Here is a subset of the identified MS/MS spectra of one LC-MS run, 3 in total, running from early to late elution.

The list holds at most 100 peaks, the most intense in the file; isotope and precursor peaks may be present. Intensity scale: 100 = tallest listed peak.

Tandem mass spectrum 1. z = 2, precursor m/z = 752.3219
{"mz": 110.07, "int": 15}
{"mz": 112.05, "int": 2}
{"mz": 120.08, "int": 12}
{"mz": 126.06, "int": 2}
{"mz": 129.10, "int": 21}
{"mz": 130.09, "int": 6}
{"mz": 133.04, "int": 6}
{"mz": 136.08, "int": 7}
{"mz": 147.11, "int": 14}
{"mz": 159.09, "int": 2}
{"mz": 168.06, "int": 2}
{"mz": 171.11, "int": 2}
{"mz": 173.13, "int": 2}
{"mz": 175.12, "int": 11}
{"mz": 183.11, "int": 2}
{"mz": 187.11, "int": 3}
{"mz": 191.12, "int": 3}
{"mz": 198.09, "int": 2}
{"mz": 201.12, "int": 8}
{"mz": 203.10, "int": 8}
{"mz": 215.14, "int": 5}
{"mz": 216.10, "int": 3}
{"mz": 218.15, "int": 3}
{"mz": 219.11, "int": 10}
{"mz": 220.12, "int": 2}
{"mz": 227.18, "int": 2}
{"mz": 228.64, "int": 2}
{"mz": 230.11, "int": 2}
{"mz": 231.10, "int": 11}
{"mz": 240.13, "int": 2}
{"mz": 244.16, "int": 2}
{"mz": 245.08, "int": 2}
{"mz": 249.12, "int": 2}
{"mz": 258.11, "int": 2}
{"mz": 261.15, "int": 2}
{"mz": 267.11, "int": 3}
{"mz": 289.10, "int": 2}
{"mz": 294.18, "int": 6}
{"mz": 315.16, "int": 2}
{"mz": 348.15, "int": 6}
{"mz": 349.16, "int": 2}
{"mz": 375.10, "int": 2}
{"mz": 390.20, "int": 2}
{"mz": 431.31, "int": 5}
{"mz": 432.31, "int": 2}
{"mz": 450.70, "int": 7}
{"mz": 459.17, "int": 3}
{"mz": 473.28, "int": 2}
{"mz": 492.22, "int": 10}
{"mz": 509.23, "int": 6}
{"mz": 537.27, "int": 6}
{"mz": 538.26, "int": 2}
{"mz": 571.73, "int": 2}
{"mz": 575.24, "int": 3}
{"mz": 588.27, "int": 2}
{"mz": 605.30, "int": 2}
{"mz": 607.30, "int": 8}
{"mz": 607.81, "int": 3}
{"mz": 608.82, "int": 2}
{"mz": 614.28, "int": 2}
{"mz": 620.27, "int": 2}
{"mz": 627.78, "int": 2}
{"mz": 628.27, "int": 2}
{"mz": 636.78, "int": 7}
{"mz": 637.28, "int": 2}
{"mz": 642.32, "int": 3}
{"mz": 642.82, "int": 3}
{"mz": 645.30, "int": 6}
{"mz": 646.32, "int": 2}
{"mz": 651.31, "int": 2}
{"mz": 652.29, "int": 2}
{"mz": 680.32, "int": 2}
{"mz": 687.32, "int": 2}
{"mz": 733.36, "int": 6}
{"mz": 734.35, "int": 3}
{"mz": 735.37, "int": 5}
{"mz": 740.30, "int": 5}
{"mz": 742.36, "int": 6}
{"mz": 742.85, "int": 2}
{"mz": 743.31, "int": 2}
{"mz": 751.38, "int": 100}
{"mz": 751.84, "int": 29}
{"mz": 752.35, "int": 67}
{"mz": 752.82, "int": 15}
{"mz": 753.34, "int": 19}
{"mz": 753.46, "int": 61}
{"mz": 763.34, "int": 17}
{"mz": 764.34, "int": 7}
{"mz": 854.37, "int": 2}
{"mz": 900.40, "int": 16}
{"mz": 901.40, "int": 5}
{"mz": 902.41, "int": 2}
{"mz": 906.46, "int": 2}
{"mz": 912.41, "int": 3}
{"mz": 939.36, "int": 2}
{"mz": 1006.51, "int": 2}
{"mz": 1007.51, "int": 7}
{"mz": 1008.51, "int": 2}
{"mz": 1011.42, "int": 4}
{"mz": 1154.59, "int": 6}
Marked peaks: 110.07 [H immonium], 129.10 [y1-H2O], 130.09 [y1-NH3], 133.04 [C(cam) immonium], 147.11 [y1], 159.09 [W immonium], 201.12 [y2-NH3], 203.10 [a2], 218.15 [y2], 231.10 [b2], 450.70 [y8++], 492.22 [y4], 636.78 [y11++], 637.28 [y11++ iso1], 740.30 [b6], 743.31 [precursor-NH3++], 763.34 [y7], 764.34 [y7 iso1], 900.40 [y8], 901.40 [y8 iso1], 902.41 [y8 iso2], 1011.42 [b9]
Peptide candidates:
1. TEEGWHGVDNC[Carbamidomethyl]AK picked at isotope +1: 99%
Theoretical neutral mass: 1501.6256 Da
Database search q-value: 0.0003

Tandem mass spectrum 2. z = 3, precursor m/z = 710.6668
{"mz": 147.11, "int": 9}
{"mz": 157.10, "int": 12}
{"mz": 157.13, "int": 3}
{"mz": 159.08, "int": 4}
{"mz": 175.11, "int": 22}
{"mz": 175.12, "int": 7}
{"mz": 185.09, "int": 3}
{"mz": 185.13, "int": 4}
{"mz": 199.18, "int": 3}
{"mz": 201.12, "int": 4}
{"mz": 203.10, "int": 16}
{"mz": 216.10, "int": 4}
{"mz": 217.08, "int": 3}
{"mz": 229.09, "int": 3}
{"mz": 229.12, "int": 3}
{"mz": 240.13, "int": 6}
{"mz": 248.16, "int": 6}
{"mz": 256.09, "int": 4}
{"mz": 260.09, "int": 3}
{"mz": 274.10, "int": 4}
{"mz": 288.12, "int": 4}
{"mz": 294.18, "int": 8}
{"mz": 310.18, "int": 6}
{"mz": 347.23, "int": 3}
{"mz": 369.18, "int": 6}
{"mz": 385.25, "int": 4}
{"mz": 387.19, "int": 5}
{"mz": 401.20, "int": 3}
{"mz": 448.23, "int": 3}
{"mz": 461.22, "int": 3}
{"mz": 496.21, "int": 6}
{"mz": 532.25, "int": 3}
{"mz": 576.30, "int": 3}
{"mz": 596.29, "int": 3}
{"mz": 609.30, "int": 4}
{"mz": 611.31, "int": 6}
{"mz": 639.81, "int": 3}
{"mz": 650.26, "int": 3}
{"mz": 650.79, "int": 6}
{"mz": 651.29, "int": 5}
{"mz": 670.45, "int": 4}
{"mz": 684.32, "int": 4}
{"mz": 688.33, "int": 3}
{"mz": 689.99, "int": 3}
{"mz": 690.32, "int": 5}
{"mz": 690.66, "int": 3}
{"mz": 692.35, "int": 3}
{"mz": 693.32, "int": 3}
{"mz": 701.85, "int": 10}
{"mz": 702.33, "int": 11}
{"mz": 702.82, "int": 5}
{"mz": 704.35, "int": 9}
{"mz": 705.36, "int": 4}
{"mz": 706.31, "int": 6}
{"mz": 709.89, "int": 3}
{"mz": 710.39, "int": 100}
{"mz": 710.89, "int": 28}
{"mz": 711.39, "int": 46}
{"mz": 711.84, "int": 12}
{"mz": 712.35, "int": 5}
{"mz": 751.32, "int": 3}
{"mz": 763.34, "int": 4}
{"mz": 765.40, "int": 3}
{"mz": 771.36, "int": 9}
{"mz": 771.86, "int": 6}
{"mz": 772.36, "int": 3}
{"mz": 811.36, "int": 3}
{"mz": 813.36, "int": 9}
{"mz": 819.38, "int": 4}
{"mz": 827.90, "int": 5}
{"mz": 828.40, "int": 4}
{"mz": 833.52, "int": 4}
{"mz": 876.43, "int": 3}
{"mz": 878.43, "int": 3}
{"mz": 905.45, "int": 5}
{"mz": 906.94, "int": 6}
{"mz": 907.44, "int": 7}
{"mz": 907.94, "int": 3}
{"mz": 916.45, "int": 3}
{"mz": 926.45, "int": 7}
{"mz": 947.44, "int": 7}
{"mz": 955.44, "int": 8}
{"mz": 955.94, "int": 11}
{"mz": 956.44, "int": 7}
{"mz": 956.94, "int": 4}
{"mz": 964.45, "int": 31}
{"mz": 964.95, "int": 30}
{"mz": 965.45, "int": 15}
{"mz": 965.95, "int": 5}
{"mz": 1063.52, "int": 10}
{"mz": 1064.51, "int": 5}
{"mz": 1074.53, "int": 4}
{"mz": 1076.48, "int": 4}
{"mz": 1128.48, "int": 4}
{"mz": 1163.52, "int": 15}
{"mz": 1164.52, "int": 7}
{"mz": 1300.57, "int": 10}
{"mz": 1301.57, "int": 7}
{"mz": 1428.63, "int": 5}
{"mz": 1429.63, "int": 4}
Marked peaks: 175.11 [a2], 175.12 [y1], 185.09 [b2-H2O], 203.10 [b2], 256.09 [int. TN[Deamidated]G-H2O], 274.10 [int. TN[Deamidated]G], 387.19 [int. N[Deamidated]GTI], 448.23 [y3], 576.30 [y4], 650.79 [y10++], 651.29 [y10++ iso1], 704.35 [y5], 705.36 [y5 iso1], 706.31 [y11-NH3++], 771.36 [y12++], 771.86 [y12++ iso1], 772.36 [y12++ iso2], 819.38 [y6], 827.90 [y13++], 828.40 [y13++ iso1], 878.43 [y14++], 906.94 [y15++], 907.44 [y15++ iso1], 907.94 [y15++ iso2], 947.44 [y7], 955.44 [y16-H2O++], 955.94 [y16-NH3++], 956.44 [y16-NH3++ iso1], 956.94 [y16-NH3++ iso2], 964.45 [y16++], 964.95 [y16++ iso1], 965.45 [y16++ iso2], 965.95 [y16++ iso3], 1076.48 [y8], 1300.57 [y10], 1301.57 [y10 iso1], 1428.63 [y11], 1429.63 [y11 iso1]
Peptide candidates:
1. TTN[Deamidated]GTIIQHSEQDQQC[Carbamidomethyl]IR: 90%
Theoretical neutral mass: 2128.9807 Da

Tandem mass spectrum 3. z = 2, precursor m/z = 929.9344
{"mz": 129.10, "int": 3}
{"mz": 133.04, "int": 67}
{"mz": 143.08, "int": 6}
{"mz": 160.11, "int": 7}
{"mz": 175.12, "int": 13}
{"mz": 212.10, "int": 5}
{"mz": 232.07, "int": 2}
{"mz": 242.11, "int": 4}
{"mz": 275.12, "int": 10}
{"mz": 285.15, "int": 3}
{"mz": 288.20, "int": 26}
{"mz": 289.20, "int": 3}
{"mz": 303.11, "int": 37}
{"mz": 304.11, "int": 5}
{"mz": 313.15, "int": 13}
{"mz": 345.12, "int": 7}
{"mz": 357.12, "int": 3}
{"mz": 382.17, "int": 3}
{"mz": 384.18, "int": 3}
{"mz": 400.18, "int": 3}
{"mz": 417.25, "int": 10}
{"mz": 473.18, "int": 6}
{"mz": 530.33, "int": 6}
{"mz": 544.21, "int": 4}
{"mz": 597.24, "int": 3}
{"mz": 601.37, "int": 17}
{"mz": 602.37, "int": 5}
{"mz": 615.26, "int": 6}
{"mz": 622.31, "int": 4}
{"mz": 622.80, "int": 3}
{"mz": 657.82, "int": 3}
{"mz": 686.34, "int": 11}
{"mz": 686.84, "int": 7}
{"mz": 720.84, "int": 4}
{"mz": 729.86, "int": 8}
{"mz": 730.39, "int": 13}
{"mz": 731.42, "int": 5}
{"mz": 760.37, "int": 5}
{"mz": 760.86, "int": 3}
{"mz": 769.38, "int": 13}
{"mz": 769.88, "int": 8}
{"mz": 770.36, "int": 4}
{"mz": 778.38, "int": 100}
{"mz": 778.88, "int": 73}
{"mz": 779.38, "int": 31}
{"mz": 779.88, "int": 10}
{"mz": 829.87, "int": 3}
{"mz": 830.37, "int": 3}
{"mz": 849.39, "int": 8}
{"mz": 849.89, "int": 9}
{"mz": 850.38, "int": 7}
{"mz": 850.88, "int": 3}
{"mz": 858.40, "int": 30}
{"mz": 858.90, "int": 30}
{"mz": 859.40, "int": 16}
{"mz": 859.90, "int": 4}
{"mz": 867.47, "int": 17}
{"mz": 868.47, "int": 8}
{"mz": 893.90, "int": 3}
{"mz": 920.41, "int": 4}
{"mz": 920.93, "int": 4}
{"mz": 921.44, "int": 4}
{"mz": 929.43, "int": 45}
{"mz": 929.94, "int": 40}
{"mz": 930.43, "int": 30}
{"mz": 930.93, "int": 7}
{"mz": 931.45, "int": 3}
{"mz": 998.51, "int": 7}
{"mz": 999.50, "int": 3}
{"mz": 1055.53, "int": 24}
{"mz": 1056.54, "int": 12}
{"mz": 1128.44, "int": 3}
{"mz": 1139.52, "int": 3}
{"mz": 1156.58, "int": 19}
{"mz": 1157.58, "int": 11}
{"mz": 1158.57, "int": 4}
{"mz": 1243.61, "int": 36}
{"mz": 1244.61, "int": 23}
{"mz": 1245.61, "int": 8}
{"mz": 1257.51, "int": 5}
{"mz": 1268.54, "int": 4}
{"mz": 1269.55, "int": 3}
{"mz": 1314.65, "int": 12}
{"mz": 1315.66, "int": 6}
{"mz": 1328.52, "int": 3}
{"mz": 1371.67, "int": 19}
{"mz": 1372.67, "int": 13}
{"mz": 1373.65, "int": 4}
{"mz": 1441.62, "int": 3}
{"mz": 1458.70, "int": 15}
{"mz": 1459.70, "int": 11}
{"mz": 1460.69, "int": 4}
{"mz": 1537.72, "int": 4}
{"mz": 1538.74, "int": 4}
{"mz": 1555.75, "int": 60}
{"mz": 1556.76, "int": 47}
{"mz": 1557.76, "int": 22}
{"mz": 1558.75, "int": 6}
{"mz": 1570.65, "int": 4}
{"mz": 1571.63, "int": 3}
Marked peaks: 133.04 [C(cam) immonium], 143.08 [b2], 175.12 [y1], 232.07 [int. AC[Carbamidomethyl]], 242.11 [int. PSG], 275.12 [a3], 288.20 [y2], 289.20 [y2 iso1], 303.11 [b3], 304.11 [b3 iso1], 313.15 [int. PSGA], 345.12 [int. C[Carbamidomethyl]PS], 417.25 [y3], 530.33 [y4], 544.21 [b6], 597.24 [b7-H2O], 601.37 [y5], 602.37 [y5 iso1], 615.26 [b7], 622.31 [y11++], 686.34 [y13++], 686.84 [y13++ iso1], 720.84 [y14-H2O++], 729.86 [y14++], 769.38 [y15-H2O++], 769.88 [y15-H2O++ iso1], 778.38 [y15++], 778.88 [y15++ iso1], 779.38 [y15++ iso2], 779.88 [y15++ iso3], 849.39 [y16-H2O++], 858.40 [y16++], 858.90 [y16++ iso1], 859.40 [y16++ iso2], 859.90 [y16++ iso3], 867.47 [y7], 868.47 [y7 iso1], 929.43 [precursor++], 929.94 [precursor++ iso1], 930.43 [precursor++ iso2], 930.93 [precursor++ iso3], 998.51 [y8], 1055.53 [y9], 1056.54 [y9 iso1], 1156.58 [y10], 1157.58 [y10 iso1], 1243.61 [y11], 1244.61 [y11 iso1], 1245.61 [y11 iso2], 1257.51 [b13], 1314.65 [y12], 1315.66 [y12 iso1], 1371.67 [y13], 1372.67 [y13 iso1], 1441.62 [b15], 1458.70 [y14], 1459.70 [y14 iso1], 1555.75 [y15], 1556.76 [y15 iso1], 1557.76 [y15 iso2], 1558.75 [y15 iso3], 1570.65 [b16]
Peptide candidates:
1. AAC[Carbamidomethyl]PSGASTGMHEALELR picked at isotope +1: 99%
Theoretical neutral mass: 1856.8509 Da
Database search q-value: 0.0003

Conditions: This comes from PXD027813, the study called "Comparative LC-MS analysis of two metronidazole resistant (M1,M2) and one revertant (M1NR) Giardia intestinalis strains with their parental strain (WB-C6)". In terms of species, the sample is from Giardia lamblia ATCC 50803. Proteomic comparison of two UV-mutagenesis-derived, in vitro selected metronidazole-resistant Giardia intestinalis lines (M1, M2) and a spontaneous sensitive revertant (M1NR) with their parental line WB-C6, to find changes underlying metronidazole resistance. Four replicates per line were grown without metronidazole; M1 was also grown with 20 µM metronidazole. Trophozoites grown to 80% confluence in TYI-S-33, PBS-washed pellets lysed in octyl glucopyranoside/6 M urea, reduced, alkylated, on-filter trypsin digest; label-free 150 min C18 reversed-phase gradient on Q Exactive Plus Orbitrap. Conditions of this sample: material: trophozoite cells; medium: TYI-S-33; strain: WB-C6; genotype: parental, metronidazole sensitive. Digestion of the proteins employed trypsin. For these measurements the instrument was Q Exactive Plus and fragmentation was done by HCD.